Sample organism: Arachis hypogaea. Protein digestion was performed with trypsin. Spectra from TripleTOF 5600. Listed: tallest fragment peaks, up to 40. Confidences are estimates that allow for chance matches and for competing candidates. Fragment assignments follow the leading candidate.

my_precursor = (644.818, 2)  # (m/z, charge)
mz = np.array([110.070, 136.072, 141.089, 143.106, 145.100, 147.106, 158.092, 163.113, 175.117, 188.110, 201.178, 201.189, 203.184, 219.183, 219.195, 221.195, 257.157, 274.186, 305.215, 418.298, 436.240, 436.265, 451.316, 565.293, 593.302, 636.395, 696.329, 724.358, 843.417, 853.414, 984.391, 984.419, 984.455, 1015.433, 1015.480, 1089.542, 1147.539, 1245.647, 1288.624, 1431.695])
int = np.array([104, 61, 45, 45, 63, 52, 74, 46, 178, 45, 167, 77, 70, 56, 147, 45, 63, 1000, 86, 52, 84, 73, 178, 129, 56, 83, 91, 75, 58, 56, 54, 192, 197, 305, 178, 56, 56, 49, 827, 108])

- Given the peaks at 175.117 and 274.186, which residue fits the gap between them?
  The residue mass of valine (V) is 99.068, which matches the gap of 99.069.

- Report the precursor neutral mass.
  The calculation (m/z − 1.00728) × 2 returns 1287.621 Da.

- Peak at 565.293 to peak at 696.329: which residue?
  Difference 131.036, in line with methionine (M) (residue mass 131.040).

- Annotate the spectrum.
    175.117 y1
  274.186 y2
  593.302 y5
  724.358 y6
  565.293 b2
  696.329 b3
  843.417 b4
  1015.433 b6
  158.092 y1-NH3
  257.157 y2-NH3
  1288.624 p

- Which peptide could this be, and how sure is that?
  [iTRAQ8plex]-MEMFGDVR (99%)

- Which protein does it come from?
  Prolyl endopeptidase (Ahy_B09g099617, A0A444XV98), residues 82 to 89 (other genes whose proteins hold it: 2).

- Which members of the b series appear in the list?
  b2, b3, b4 and b6.

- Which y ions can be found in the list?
  y1, y2, y5 and y6.

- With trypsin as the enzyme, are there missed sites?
  There are none.